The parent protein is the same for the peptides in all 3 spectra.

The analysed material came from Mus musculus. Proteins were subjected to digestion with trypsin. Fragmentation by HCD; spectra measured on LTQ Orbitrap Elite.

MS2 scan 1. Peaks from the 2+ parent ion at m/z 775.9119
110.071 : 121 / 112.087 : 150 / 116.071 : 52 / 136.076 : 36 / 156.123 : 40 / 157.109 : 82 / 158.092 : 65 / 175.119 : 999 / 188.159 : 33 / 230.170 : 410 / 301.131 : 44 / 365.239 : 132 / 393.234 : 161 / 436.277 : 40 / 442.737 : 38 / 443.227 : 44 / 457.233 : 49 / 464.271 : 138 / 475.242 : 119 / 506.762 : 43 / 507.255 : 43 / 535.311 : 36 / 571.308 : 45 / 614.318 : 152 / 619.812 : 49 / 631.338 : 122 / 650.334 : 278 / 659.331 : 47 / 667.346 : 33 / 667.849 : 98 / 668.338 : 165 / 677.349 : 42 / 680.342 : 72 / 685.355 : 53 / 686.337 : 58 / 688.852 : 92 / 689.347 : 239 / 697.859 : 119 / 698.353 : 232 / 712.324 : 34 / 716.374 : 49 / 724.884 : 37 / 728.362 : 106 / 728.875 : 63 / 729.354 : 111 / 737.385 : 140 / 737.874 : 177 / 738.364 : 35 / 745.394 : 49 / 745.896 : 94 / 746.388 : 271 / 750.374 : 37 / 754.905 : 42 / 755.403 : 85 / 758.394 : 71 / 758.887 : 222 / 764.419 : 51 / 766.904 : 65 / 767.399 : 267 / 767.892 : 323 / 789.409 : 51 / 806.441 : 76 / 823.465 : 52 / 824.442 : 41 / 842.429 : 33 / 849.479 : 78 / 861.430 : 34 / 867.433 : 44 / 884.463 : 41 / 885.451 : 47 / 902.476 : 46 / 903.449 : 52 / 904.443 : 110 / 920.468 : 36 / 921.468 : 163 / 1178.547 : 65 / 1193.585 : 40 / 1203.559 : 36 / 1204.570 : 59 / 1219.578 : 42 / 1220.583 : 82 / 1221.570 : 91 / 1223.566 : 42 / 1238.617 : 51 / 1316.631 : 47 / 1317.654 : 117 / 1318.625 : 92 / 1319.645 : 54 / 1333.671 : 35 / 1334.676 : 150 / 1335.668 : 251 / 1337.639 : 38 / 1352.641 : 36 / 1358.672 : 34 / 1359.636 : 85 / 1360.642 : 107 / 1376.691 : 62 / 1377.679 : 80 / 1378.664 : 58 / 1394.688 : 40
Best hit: [+229.1629]-YAADRNHYRR
Certainty: 0.99
Explained peaks: 175.119 y1, 230.170 tag ion, 650.334 b4, 767.399 prec-NH3++, 393.234 b1, 614.318 y4-NH3, 112.087 imm(R-NH3), 464.271 b2, 365.239 a1, 631.338 y4, 110.071 imm(H), 728.362 y5-NH3, 688.852 b9++, 157.109 y1-H2O, 1220.583 b8, 806.441 b5, 680.342 b9-NH3++, 158.092 y1-NH3, 766.904 prec-H2O++, 1376.691 b9, 903.449 b6-NH3, 789.409 b5-NH3, 745.394 y5, 457.233 int. HYR, 902.476 b6-H2O, 884.463 y6-NH3, 436.277 a2, 442.737 y6-NH3++, 136.076 imm(Y), 535.311 b3, 920.468 b6, 1203.559 b8-NH3, 1358.672 b9-H2O

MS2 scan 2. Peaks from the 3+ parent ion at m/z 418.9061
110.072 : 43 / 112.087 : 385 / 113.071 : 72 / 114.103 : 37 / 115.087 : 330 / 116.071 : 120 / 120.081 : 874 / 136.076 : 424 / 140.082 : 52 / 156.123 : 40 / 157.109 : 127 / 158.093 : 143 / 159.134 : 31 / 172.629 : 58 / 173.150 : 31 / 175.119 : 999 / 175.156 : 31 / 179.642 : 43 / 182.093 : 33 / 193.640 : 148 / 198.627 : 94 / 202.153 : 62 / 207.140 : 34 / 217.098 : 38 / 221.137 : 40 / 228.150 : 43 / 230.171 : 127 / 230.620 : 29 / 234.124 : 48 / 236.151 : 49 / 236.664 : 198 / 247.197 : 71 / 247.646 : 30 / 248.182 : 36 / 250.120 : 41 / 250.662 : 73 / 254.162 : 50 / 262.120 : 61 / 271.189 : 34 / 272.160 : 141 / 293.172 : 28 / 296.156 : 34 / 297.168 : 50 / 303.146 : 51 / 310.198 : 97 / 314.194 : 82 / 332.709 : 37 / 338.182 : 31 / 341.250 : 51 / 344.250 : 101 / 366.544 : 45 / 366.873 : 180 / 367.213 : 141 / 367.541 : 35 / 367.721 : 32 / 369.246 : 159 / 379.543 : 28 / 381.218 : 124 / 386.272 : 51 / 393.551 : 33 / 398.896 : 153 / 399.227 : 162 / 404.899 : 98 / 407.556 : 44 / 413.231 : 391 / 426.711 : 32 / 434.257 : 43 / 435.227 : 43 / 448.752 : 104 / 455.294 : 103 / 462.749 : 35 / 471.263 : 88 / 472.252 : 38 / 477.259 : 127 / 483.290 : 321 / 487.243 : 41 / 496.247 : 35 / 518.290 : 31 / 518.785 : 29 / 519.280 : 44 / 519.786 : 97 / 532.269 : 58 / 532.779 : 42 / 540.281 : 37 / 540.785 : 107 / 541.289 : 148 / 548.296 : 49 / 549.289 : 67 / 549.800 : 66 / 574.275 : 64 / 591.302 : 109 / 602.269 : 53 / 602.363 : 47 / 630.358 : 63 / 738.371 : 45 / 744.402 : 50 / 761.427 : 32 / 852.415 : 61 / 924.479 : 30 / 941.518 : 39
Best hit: [+229.1629]-RNFNYRR
Certainty: 0.95
Explained peaks: 175.119 y1, 120.081 imm(F), 136.076 imm(Y), 413.231 prec-NH3+++, 112.087 imm(R-NH3), 483.290 b2-NH3, 193.640 b1++, 158.093 y1-NH3, 157.109 y1-H2O, 230.171 tag ion, 477.259 y3-NH3, 381.218 b4++, 591.302 y4-NH3, 314.194 y2-NH3, 250.662 b2++, 630.358 b3-NH3, 852.415 y6-NH3, 262.120 int. NF, 386.272 b1, 744.402 b4-NH3, 234.124 int. NF-CO, 738.371 y5-NH3, 435.227 y6++, 462.749 b5++, 296.156 y4-NH3++, 761.427 b4, 426.711 y6-NH3++, 247.646 y3++

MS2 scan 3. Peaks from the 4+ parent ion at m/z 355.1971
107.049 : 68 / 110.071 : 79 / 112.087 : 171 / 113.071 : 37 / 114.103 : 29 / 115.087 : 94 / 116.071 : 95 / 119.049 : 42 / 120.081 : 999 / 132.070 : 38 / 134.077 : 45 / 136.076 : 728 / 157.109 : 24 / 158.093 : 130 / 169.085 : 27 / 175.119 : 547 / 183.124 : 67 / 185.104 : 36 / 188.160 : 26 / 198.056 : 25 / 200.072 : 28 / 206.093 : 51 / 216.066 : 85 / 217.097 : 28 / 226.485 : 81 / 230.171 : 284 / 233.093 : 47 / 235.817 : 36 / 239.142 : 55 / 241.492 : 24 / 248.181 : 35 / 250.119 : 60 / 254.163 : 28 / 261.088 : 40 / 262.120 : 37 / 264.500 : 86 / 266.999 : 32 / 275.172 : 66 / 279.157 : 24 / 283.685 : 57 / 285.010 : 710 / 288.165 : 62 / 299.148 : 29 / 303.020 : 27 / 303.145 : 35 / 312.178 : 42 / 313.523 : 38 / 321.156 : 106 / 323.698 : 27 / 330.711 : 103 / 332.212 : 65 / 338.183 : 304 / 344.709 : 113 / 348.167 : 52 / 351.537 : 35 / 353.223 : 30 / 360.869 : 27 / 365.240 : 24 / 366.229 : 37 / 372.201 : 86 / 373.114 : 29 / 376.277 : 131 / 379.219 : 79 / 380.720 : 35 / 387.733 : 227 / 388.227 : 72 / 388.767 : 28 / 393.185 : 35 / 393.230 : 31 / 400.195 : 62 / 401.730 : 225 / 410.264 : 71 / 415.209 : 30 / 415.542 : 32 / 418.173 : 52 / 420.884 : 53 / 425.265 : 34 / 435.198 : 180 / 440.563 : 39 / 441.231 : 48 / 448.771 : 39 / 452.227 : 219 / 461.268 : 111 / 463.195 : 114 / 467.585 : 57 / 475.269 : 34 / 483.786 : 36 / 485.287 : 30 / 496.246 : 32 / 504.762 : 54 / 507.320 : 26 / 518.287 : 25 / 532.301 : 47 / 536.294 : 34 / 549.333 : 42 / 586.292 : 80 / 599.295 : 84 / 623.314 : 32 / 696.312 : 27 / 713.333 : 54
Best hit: [+229.1629]-YRRNFNYR
Certainty: 0.99
Explained peaks: 120.081 imm(F), 136.076 imm(Y), 175.119 y1, 338.183 y2, 230.171 tag ion, 401.730 b4-NH3++, 452.227 y3, 435.198 y3-NH3, 112.087 imm(R-NH3), 158.093 y1-NH3, 344.709 b3-NH3++, 321.156 y2-NH3, 599.295 y4, 275.172 b2++, 713.333 y5, 504.762 y7-NH3++, 532.301 b2-NH3, 549.333 b2, 262.120 int. NF, 235.817 b3+++, 483.786 b5++, 475.269 b5-NH3++, 393.230 b1, 353.223 b3++, 696.312 y5-NH3, 360.869 b6+++, 157.109 y1-H2O, 365.240 a1

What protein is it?
Y-box-binding protein 1 (Ybx1, P62960).

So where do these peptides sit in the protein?
YAADRNHYRR (136-145), YRRNFNYR (279-286), RNFNYRR (281-287).

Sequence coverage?
6% (19 of 322 residues).